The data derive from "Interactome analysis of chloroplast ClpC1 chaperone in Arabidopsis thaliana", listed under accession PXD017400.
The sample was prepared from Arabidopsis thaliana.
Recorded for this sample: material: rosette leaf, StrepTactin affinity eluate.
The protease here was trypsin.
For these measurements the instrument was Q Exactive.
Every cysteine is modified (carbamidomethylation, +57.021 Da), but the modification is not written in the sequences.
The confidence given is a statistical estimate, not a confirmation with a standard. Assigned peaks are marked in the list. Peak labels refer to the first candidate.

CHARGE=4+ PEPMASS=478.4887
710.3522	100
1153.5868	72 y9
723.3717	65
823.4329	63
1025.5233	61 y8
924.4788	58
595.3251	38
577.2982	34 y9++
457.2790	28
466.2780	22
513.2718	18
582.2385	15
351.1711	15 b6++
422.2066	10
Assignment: NIESKEGQGEEYIKMR (confidence 60%)
Observed mass: 1909.926 Da